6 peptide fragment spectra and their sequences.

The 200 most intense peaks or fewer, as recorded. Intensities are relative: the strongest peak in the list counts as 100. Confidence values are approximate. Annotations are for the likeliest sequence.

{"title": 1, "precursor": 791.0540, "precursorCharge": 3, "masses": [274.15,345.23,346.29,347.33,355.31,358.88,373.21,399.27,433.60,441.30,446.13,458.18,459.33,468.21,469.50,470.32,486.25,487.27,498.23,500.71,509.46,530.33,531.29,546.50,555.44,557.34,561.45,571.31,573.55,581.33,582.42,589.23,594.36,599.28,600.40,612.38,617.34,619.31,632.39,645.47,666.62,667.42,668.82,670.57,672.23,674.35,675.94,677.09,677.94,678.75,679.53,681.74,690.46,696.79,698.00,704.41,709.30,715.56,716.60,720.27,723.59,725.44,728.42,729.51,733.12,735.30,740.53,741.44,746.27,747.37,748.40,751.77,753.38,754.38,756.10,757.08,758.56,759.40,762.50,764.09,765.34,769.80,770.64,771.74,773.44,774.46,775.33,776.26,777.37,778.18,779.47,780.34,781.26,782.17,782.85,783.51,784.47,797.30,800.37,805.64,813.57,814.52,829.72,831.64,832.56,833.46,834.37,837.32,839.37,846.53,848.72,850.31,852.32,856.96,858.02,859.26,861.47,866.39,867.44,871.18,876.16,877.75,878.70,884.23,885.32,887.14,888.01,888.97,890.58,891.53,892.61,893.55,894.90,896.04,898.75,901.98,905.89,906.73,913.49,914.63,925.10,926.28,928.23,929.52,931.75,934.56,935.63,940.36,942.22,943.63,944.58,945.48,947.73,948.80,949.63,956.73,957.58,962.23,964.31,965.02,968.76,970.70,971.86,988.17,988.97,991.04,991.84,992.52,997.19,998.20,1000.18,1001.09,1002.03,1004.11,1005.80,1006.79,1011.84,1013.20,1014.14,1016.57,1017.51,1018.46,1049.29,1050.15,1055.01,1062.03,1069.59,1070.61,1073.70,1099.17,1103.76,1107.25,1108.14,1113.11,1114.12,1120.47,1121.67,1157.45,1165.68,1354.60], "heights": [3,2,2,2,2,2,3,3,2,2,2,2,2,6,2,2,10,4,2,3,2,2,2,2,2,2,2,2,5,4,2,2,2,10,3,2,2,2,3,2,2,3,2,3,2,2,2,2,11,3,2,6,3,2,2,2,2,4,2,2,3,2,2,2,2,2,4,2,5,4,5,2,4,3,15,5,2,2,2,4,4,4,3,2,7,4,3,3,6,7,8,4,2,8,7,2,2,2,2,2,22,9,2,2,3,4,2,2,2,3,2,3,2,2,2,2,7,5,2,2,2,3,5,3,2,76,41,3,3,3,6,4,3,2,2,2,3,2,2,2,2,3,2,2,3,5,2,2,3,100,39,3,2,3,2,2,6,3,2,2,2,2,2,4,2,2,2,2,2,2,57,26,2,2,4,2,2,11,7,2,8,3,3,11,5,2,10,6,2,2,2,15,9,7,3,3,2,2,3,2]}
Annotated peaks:
| m/z | ion |
|---|---|
| 274.15 | b3 |
| 373.21 | b4 |
| 486.25 | b5 |
| 487.27 | b5 13C |
| 599.28 | b6 |
| 600.40 | b6 13C |
| 632.39 | y6 |
| 677.94 | y12++ |
| 756.10 | y13++ |
| 779.47 | y7 |
| 780.34 | y7 13C |
| 813.57 | y14++ |
| 861.47 | b8 |
| 866.39 | y8 |
| 867.44 | y8 13C |
| 887.14 | y15++ |
| 943.63 | y16++ |
| 1000.18 | y17++ |
| 1013.20 | b18++ |
| 1017.51 | b9 |
| 1018.46 | b9 13C |
| 1069.59 | b19++ |
| 1107.25 | y19++ |
Proposed peptides:
#1 SADVLIFDRPDEFSM(ox)ADVLSK 0.99
Modified residues: oxidation on M15
Formula: C104H163N25O36S
Precursor mass error: -0.5 ppm
Bonds covered: 13 of 20
Neutral mass: 2370.140 Da

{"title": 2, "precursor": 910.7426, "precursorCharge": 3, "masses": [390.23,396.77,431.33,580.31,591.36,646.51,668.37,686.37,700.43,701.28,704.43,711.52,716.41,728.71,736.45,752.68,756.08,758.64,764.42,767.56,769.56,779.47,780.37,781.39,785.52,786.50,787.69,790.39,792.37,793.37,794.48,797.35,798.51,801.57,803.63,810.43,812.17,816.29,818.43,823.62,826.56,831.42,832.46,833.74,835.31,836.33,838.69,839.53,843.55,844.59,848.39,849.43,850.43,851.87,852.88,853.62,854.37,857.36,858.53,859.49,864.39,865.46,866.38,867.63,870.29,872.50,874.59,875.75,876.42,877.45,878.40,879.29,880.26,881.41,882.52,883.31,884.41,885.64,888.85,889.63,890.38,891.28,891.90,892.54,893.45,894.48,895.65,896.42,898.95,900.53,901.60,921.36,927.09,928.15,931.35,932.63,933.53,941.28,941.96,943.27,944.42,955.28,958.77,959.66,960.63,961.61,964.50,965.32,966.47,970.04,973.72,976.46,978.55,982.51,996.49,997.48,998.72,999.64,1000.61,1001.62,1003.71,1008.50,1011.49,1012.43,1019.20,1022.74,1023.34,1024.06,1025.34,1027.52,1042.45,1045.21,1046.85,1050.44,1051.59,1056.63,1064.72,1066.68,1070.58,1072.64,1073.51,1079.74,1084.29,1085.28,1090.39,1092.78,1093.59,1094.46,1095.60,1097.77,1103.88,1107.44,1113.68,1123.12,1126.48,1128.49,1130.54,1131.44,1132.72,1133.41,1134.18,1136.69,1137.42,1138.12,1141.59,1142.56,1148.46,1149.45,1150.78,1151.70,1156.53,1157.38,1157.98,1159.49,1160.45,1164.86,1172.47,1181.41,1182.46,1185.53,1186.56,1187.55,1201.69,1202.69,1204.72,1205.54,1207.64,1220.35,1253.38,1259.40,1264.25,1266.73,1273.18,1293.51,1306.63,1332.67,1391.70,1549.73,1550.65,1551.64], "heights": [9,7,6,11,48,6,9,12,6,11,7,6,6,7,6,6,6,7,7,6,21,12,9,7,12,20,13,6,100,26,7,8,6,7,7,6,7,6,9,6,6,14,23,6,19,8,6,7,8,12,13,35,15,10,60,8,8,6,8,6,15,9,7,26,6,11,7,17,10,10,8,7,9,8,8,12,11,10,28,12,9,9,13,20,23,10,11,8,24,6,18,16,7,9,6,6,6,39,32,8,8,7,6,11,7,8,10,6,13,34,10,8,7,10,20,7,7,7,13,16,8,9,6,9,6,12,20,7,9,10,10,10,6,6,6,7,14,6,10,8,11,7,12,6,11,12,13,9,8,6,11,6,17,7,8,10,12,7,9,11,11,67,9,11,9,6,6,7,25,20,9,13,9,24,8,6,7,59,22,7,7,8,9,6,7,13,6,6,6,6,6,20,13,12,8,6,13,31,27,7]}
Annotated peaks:
| m/z | ion |
|---|---|
| 580.31 | y4 |
| 591.36 | y9++ |
| 668.37 | b7-H2O |
| 686.37 | b7 |
| 786.50 | y12++ |
| 792.37 | y6 |
| 793.37 | y6 13C |
| 831.42 | b8-H2O |
| 849.43 | b8 |
| 850.43 | b8 13C |
| 921.36 | y7 |
| 941.28 | y14++ |
| 970.04 | b16++ |
| 996.49 | b9 |
| 997.48 | b9 13C |
| 1073.51 | y16++ |
| 1141.59 | b10-H2O |
| 1142.56 | b10-H2O 13C |
| 1159.49 | b10 |
| 1160.45 | b10 13C |
| 1181.41 | y9 |
| 1182.46 | y9 13C |
| 1266.73 | y20++ |
| 1306.63 | b11 |
| 1549.73 | b13 |
| 1550.65 | b13 13C |
Proposed peptides:
#1 VVMSPATYFYFDQPYEPDFEER 0.99
Modified residues: none
Formula: C128H172N26O39S
Precursor mass error: +2.3 ppm
Bonds covered: 11 of 21
Protein: beta-N-acetylhexosaminidase (A0A8W8NSB9)
Protein's organism: Magallana gigas
Neutral mass: 2729.206 Da

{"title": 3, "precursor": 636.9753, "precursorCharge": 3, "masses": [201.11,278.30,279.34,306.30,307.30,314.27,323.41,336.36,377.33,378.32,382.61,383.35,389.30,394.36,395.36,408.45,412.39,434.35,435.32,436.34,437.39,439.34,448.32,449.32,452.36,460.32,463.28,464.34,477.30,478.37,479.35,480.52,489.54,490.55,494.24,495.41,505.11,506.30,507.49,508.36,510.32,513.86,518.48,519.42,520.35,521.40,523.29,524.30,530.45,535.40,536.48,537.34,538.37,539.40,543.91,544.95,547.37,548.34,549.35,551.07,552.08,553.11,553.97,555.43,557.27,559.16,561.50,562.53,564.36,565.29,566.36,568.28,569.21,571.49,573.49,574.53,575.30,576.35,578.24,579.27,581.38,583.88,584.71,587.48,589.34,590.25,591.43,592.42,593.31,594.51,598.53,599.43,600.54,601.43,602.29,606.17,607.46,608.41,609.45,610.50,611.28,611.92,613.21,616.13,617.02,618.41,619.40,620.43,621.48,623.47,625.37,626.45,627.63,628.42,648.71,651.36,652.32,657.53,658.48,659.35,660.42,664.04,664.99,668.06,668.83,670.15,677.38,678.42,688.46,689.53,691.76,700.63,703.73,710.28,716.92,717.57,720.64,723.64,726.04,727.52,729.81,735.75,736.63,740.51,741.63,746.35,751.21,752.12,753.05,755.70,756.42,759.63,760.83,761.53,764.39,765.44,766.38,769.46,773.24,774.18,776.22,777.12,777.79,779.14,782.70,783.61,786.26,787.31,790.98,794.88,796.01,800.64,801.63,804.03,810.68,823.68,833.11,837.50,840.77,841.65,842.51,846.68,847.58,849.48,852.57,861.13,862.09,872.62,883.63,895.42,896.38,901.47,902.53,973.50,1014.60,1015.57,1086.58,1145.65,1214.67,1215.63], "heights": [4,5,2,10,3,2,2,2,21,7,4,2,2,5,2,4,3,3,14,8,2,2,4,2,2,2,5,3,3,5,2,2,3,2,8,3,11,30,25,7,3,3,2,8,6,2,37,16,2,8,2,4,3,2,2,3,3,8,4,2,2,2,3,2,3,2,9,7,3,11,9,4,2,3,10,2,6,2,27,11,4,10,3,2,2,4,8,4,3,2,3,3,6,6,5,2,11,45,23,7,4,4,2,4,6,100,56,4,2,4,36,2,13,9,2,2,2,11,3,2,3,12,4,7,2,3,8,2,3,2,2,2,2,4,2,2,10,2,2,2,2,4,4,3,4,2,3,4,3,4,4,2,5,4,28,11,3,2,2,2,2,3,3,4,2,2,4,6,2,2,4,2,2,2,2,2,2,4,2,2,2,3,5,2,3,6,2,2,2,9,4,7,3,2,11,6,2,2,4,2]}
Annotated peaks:
| m/z | ion |
|---|---|
| 389.30 | b4 |
| 463.28 | y3 |
| 505.11 | y8++ |
| 573.49 | b11++ |
| 575.30 | b6 |
| 576.35 | b6 13C |
| 578.24 | y4 |
| 579.27 | y4 13C |
| 657.53 | b13-H2O++ |
| 677.38 | y5 |
| 678.42 | y5 13C |
| 688.46 | b7 |
| 689.53 | b7 13C |
| 764.39 | y6 |
| 765.44 | y6 13C |
| 895.42 | y7 |
| 896.38 | y7 13C |
| 901.47 | b9 |
| 902.53 | b9 13C |
| 1014.60 | b10 |
| 1015.57 | b10 13C |
| 1145.65 | b11 |
Proposed peptides:
#1 TSTVGEIVNLMSVDC(cam)QR 0.90
Modified residues: carbamidomethylation on C15
Formula: C77H133N23O29S2
Precursor mass error: -2.1 ppm
Bonds covered: 9 of 16
Neutral mass: 1907.904 Da

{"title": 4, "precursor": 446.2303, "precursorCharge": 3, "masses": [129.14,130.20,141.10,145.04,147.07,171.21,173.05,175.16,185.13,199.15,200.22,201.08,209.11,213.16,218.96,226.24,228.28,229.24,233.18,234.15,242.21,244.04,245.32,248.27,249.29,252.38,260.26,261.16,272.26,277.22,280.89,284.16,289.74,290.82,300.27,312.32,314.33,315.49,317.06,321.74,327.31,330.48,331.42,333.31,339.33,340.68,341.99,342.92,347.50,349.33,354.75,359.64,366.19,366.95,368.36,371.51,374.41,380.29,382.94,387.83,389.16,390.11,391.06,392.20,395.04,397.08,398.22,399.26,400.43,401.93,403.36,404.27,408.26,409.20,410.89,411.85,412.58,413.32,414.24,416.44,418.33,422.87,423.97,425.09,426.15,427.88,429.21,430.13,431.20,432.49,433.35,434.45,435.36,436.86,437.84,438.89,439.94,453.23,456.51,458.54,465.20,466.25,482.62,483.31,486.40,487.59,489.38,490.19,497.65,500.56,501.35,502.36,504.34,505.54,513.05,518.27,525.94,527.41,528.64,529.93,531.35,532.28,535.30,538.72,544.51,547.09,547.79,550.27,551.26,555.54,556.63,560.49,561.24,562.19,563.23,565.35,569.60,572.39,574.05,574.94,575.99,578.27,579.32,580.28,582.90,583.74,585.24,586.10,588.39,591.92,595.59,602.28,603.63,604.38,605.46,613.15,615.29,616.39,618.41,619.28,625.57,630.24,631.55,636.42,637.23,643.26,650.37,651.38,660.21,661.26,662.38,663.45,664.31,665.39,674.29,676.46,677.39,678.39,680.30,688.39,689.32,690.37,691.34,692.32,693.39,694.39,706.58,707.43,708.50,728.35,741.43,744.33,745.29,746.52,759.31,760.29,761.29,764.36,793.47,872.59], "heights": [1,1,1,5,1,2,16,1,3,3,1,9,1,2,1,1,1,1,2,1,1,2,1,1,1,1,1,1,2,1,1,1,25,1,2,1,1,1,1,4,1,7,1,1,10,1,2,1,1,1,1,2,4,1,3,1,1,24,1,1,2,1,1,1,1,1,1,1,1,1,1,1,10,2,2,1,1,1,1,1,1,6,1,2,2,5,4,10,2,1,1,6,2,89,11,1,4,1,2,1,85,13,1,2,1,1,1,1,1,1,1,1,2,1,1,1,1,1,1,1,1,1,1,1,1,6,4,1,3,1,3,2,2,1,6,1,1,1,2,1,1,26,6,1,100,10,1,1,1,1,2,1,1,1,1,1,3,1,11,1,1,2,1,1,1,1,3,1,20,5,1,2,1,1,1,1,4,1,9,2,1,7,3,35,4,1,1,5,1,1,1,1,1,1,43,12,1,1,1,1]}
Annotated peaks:
| m/z | ion |
|---|---|
| 289.74 | y5++ |
| 339.33 | y6++ |
| 380.29 | b7++ |
| 408.26 | y3 |
| 409.20 | y3 13C |
| 436.86 | b8++ |
| 465.20 | y4 |
| 466.25 | y4 13C |
| 561.24 | y5-NH3 |
| 562.19 | y5-NH3 13C |
| 578.27 | y5 |
| 579.32 | y5 13C |
| 660.21 | b6 |
| 661.26 | b6 13C |
| 677.39 | y6 |
| 678.39 | y6 13C |
| 759.31 | b7 |
| 760.29 | b7 13C |
Proposed peptides:
#1 KGEESEVIGFNK 0.99
Modified residues: none
Formula: C58H93N15O21
Precursor mass error: +1.5 ppm
Bonds covered: 4 of 11
Neutral mass: 1335.669 Da

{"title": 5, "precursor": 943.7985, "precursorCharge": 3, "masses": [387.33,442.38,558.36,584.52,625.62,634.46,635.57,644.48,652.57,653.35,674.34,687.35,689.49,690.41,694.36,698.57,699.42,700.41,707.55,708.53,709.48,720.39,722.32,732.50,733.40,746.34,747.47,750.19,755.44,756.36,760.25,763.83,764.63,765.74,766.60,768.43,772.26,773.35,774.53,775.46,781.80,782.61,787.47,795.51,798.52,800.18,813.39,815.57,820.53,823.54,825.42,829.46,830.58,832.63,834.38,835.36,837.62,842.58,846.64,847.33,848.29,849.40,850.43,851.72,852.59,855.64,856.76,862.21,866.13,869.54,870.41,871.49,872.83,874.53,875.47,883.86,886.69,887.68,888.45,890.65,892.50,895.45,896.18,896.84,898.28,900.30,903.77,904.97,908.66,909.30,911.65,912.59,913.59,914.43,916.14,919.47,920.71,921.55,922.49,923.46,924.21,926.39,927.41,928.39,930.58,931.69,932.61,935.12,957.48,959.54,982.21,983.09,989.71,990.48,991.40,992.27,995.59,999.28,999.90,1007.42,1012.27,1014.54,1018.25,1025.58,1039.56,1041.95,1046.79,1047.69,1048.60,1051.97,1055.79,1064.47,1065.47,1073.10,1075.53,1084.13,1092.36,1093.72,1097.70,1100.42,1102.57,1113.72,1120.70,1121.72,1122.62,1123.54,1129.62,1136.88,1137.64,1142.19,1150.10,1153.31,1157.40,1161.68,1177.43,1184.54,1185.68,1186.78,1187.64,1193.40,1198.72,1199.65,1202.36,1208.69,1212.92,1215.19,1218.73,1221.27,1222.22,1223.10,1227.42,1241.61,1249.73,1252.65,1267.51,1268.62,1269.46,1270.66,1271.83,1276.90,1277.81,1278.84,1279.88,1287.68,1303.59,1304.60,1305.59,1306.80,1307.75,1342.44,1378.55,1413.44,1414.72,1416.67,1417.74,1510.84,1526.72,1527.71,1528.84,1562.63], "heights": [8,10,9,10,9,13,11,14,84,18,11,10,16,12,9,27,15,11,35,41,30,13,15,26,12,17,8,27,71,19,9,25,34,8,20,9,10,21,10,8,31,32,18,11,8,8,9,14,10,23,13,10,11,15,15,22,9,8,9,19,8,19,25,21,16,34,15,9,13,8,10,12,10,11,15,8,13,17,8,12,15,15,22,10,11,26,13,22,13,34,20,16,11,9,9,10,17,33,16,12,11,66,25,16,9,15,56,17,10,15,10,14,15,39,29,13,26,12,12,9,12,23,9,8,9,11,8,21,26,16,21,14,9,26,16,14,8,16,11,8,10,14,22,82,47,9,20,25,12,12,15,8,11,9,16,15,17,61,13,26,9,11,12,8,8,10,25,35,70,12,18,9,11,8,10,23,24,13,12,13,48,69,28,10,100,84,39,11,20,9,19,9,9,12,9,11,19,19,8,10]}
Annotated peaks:
| m/z | ion |
|---|---|
| 652.57 | y11++ |
| 707.55 | b12++ |
| 823.54 | y14++ |
| 849.40 | y7 |
| 926.39 | b16++ |
| 1184.54 | b10 |
| 1303.59 | y11 |
| 1304.60 | y11 13C |
| 1416.67 | y12 |
| 1417.74 | y12 13C |
| 1526.72 | b13 |
| 1527.71 | b13 13C |
Proposed peptides:
#1 QLTFHEIADETQLPNNEVEMLVMK 0.90
Modified residues: none
Formula: C123H197N31O41S2
Precursor mass error: +0.4 ppm
Bonds covered: 5 of 23
Neutral mass: 2828.374 Da

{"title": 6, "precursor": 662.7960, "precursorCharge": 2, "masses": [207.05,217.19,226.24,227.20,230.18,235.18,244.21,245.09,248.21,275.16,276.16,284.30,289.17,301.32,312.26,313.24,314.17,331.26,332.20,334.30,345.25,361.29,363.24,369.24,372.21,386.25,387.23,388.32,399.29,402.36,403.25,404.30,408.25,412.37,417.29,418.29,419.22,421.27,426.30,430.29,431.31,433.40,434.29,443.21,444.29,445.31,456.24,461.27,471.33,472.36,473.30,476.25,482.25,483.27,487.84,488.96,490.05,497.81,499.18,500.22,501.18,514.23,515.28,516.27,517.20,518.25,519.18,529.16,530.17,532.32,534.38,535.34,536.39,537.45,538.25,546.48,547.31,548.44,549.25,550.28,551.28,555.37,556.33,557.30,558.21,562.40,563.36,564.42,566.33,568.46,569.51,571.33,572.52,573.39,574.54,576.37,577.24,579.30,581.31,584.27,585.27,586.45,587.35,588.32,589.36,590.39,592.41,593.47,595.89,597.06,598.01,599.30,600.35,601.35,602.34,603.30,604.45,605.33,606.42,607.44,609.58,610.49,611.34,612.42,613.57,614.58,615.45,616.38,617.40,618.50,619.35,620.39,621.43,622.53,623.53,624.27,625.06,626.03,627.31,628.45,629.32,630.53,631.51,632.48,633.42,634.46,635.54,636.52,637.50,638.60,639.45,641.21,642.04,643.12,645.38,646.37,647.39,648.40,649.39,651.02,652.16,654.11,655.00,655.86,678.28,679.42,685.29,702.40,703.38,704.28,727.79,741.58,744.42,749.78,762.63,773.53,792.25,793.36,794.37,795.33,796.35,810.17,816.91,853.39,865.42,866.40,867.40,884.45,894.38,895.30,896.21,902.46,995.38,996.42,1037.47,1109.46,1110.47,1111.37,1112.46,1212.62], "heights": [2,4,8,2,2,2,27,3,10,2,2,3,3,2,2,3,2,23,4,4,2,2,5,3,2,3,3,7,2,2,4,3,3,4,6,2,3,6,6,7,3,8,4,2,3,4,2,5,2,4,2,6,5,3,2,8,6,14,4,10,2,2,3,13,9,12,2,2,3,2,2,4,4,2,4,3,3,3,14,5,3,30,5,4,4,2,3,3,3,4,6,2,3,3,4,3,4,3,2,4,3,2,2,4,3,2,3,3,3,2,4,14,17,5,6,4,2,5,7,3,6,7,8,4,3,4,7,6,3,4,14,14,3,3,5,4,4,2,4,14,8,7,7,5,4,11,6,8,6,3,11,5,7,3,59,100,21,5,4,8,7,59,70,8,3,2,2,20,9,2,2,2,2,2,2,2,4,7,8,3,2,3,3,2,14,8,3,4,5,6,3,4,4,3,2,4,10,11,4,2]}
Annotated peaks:
| m/z | ion |
|---|---|
| 276.16 | y2 |
| 514.23 | b5-H2O |
| 549.25 | y5 |
| 550.28 | y5 13C |
| 619.35 | a6 |
| 654.11 | precursor-H2O++ |
| 678.28 | y6 |
| 793.36 | y7 |
| 894.38 | y8 |
| 1110.47 | y10 |
Proposed peptides:
#1 ITDTTDEDSATR 0.99
Modified residues: none
Formula: C51H85N15O26
Precursor mass error: -1.2 ppm
Bonds covered: 6 of 11
Neutral mass: 1323.577 Da

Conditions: The sample was prepared from Magallana gigas. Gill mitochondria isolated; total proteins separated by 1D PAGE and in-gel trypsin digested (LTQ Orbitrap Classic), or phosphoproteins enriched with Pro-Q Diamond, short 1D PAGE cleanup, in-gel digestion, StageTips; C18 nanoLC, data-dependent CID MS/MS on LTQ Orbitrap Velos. Cleaved with trypsin. Fragments were measured at unit resolution, so match them within 0.5 m/z.